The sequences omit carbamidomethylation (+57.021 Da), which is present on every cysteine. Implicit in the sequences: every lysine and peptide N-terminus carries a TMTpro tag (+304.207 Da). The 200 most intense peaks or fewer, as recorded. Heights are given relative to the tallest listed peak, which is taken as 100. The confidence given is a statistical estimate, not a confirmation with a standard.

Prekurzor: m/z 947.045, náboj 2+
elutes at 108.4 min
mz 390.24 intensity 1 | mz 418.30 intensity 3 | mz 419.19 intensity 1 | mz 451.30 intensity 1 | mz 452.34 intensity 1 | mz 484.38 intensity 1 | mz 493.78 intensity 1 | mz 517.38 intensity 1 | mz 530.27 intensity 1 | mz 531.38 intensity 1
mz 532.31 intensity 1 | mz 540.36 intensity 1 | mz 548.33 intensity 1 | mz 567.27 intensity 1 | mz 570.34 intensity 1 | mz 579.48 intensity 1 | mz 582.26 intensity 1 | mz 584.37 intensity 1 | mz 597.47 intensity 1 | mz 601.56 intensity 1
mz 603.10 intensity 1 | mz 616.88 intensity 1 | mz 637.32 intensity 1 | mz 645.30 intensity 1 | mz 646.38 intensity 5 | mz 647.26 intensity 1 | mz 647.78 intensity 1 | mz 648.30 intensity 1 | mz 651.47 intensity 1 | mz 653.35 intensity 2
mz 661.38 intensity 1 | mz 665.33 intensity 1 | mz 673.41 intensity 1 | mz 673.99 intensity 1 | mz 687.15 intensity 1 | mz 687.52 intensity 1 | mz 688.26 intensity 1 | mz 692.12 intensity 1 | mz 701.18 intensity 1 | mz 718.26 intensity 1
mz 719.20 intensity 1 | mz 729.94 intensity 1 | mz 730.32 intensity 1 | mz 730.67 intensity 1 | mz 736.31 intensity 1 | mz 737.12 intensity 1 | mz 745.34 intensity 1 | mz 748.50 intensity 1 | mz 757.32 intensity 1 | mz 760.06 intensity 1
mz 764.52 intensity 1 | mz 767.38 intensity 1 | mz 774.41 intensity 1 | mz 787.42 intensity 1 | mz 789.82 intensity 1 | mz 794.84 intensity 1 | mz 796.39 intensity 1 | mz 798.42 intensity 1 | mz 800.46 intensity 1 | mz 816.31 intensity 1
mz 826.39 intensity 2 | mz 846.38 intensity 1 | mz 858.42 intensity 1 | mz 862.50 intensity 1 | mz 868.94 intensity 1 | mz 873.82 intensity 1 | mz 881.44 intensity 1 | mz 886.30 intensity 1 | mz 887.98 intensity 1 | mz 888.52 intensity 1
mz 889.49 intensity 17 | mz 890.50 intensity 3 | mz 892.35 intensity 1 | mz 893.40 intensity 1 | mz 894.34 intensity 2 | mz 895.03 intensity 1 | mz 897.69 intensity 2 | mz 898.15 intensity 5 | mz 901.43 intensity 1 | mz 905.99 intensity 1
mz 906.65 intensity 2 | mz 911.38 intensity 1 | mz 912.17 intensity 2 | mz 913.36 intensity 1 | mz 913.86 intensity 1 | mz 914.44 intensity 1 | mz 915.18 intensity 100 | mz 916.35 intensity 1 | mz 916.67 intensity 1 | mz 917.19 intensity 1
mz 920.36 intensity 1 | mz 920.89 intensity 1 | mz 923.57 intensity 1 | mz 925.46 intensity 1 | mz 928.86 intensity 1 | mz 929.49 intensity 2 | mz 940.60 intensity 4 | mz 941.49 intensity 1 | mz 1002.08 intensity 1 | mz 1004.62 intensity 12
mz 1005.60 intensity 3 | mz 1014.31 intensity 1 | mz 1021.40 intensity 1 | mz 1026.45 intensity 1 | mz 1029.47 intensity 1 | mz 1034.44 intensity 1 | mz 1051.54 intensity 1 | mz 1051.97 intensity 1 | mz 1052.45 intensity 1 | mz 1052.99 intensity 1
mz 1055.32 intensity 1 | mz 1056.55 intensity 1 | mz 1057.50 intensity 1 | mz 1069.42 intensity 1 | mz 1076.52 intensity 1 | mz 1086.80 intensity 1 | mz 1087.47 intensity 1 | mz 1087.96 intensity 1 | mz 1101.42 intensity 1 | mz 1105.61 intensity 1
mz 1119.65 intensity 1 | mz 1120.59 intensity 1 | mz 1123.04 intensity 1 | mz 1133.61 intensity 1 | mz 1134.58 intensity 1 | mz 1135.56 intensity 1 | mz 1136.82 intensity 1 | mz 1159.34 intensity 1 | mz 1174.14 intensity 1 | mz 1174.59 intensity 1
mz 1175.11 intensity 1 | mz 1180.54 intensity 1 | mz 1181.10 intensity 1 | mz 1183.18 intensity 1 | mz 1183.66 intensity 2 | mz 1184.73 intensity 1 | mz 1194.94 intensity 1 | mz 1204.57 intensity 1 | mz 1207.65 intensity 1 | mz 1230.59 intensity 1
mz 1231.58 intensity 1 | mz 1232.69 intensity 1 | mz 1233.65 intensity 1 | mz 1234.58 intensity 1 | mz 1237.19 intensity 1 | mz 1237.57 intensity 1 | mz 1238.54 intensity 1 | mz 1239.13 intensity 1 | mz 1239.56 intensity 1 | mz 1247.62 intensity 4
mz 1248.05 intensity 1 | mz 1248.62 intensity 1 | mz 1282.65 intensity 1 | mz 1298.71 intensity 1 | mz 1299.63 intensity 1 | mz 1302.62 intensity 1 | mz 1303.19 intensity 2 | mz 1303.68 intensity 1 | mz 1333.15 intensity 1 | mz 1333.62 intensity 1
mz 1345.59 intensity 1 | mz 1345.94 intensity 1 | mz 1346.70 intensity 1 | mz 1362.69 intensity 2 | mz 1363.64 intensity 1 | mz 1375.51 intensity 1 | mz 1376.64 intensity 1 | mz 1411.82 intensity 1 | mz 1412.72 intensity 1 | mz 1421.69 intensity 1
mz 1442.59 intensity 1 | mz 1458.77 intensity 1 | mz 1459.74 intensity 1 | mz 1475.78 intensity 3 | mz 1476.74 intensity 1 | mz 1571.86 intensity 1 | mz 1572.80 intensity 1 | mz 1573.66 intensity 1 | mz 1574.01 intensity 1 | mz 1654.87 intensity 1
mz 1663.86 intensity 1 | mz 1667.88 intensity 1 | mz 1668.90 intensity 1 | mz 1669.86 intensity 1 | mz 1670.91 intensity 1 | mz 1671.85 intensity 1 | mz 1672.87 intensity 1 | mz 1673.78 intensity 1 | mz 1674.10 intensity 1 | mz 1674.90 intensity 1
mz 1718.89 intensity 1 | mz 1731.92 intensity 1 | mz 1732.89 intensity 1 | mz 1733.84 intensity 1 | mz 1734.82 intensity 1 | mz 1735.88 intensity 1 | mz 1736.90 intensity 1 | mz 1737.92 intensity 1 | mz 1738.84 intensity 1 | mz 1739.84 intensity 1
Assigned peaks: 1004.62 y8; 1247.62 y10; 1475.78 y12; 418.30 b1; 646.38 b3; 889.49 b5; 419.19 b1 isotope; 647.26 b3 isotope; 1005.60 y8 isotope; 1476.74 y12 isotope
Possible peptides: {"LLDQDPFVLLLM[Oxidation]R": "very strong, 99%"}
Modified residues: oxidation on M12
Molecular formula: C81[13C]7H146N18[15N]2O23S
Calculated monoisotopic mass: 1892.0766 Da
Bond coverage: 3 of 12
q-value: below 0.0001
Source protein: SWF/SNF family helicase (KY5_0551, A0A291Q1G8)
Organism: Streptomyces formicae
Precursor neutral mass: 1892.075 Da

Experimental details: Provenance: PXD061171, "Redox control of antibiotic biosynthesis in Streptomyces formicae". Source species: Streptomyces formicae. Sample details: material: whole-cell biomass; medium: SFM agar; time: 5 days growth. Protease used: trypsin. Instrument used: Orbitrap Eclipse. Fragmentation used: CID. Fragment m/z values are accurate only to about 0.5.